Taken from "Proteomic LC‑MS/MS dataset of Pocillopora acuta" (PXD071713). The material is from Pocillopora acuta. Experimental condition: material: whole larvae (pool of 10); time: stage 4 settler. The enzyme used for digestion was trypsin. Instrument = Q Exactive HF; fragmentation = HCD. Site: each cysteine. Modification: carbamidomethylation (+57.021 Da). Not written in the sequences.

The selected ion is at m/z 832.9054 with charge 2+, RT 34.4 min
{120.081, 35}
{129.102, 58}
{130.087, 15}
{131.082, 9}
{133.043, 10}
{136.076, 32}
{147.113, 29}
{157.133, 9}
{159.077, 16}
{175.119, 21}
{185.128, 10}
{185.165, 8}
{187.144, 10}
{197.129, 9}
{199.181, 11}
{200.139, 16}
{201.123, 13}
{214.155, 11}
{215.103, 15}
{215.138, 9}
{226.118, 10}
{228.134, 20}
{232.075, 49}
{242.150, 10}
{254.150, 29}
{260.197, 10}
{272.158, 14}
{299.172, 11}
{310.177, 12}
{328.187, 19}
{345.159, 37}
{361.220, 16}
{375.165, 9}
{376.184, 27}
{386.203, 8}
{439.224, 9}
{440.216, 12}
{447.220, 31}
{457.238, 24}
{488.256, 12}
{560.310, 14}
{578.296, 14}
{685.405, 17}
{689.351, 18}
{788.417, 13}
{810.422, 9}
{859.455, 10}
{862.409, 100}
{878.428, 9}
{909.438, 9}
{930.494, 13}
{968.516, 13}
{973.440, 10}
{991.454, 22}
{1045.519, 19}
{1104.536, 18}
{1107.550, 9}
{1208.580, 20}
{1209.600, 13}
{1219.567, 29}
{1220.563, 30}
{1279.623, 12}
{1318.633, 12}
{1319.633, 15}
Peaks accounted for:
136.076 imm. Y
447.220 y4
254.150 b3-H2O
376.184 y3
457.238 b5
1208.580 y11
1045.519 y10
689.351 y6
159.077 b2
560.310 y5
272.158 b3
788.417 y7
930.494 y9
440.216 b5-NH3
1279.623 y12
299.172 internal ALN
242.150 internal AAV
859.455 y8
131.082 a2
439.224 b5-H2O
386.203 b4
Proposed peptides:
#1 SALNAYDAAVEIAKDN [99%]
Chemical formula: C71H113N19O27
Calculated mass: 1663.8053 Da
Precursor mass error: -5.5 ppm
Explained intensity: 30%
Bond coverage: 12 of 15
Order taken from the database: S1-A2, K14-N16